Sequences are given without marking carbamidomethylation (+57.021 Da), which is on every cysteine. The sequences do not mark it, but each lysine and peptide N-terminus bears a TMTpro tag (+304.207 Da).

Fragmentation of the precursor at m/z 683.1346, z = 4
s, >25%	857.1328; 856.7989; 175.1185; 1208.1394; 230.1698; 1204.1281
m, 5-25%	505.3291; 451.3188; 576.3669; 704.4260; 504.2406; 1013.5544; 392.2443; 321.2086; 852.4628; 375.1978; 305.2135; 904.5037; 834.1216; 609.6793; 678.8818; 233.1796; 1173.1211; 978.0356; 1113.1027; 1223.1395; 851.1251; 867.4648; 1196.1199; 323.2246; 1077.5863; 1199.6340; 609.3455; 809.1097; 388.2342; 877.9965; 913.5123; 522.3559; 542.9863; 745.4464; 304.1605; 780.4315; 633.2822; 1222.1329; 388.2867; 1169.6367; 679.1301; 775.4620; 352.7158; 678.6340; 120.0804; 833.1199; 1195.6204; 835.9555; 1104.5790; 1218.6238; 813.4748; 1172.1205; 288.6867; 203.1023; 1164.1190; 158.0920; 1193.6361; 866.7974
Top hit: SLAQAEAEKQKEEAER, near certain, 99%
Theoretical neutral mass: 2728.5177 Da
Mass error: -3.1 ppm
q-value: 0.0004
Taxon: Homo sapiens
Order taken from the database: Q10-K11
Assigned peaks: [(175.12, "y1 +R"), (304.16, "y2 +E"), (375.20, "y3 +A"), (504.24, "y4 +E"), (633.28, "y5 +E"), (1193.64, "y7 +QK"), (813.47, "y8++ +K"), (878.00, "y9++ +E"), (913.51, "y10++ +A"), (609.35, "y10+++"), (978.04, "y11++ +E"), (1013.55, "y12++ +A"), (1077.59, "y13++ +Q"), (1113.10, "y14++ +A"), (1169.64, "y15++ +L"), (392.24, "b1 +S"), (505.33, "b2 +L"), (576.37, "b3 +A"), (704.43, "b4 +Q"), (775.46, "b5 +A"), (904.50, "b6 +E"), (1104.58, "b8 +AE"), (158.09, "y1-NH3"), (678.63, "parent-H2O++++"), (678.88, "parent-NH3++++"), (305.21, "intact tag"), (609.68, "y10+++ iso1"), (679.13, "parent-NH3++++ iso1")]

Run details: The biological material was derived from Homo sapiens. Enzymatic digestion was performed using trypsin. How were the spectra acquired? On Orbitrap Exploris 480, using HCD.